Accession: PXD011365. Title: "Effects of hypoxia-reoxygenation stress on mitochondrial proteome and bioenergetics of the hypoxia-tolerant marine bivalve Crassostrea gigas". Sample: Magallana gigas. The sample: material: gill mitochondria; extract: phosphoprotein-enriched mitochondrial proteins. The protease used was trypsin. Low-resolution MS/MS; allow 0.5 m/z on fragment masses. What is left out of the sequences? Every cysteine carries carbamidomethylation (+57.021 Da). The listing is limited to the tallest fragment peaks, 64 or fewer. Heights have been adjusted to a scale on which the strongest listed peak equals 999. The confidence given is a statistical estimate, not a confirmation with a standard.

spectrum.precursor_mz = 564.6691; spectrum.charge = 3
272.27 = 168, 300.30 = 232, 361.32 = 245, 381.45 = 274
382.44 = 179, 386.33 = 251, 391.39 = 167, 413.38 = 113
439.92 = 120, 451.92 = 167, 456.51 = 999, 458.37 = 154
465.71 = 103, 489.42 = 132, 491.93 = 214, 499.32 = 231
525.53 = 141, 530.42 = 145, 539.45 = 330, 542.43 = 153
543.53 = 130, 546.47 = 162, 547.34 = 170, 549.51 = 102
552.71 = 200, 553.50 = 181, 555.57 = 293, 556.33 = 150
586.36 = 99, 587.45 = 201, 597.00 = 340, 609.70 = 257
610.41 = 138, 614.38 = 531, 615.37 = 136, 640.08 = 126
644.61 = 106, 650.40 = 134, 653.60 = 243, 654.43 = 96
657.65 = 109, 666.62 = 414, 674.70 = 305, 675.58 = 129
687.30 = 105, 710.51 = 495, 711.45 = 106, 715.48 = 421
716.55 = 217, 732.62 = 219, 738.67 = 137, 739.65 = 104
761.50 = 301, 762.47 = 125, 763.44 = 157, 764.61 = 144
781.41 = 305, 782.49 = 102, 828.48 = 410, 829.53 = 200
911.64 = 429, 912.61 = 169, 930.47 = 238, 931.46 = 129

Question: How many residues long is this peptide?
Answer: The peptide is 15 residues long.

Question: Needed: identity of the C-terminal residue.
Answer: K, lysine.

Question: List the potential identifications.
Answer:
- NHMLITAPVQILTLK - 99%

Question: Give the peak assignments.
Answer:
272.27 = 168 n/a, 300.30 = 232 n/a, 361.32 = 245 y3, 381.45 = 274 n/a
382.44 = 179 n/a, 386.33 = 251 n/a, 391.39 = 167 b7²⁺, 413.38 = 113 n/a
439.92 = 120 b8²⁺, 451.92 = 167 n/a, 456.51 = 999 y8²⁺, 458.37 = 154 n/a
465.71 = 103 n/a, 489.42 = 132 b9²⁺, 491.93 = 214 y9²⁺, 499.32 = 231 n/a
525.53 = 141 n/a, 530.42 = 145 n/a, 539.45 = 330 n/a, 542.43 = 153 y10²⁺
543.53 = 130 n/a, 546.47 = 162 n/a, 547.34 = 170 n/a, 549.51 = 102 n/a
552.71 = 200 n/a, 553.50 = 181 n/a, 555.57 = 293 n/a, 556.33 = 150 n/a
586.36 = 99 n/a, 587.45 = 201 y5, 597.00 = 340 n/a, 609.70 = 257 n/a
610.41 = 138 n/a, 614.38 = 531 n/a, 615.37 = 136 n/a, 640.08 = 126 n/a
644.61 = 106 n/a, 650.40 = 134 n/a, 653.60 = 243 n/a, 654.43 = 96 n/a
657.65 = 109 n/a, 666.62 = 414 b12²⁺, 674.70 = 305 n/a, 675.58 = 129 n/a
687.30 = 105 n/a, 710.51 = 495 b6, 711.45 = 106 b6 isotope, 715.48 = 421 y6
716.55 = 217 y6 isotope, 732.62 = 219 n/a, 738.67 = 137 n/a, 739.65 = 104 n/a
761.50 = 301 n/a, 762.47 = 125 n/a, 763.44 = 157 b7-H2O, 764.61 = 144 n/a
781.41 = 305 b7, 782.49 = 102 b7 isotope, 828.48 = 410 n/a, 829.53 = 200 n/a
911.64 = 429 y8, 912.61 = 169 y8 isotope, 930.47 = 238 n/a, 931.46 = 129 n/a

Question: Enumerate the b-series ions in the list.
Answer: b6, b7, b8, b9 and b12.

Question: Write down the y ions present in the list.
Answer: y3, y5, y6, y8, y9 and y10.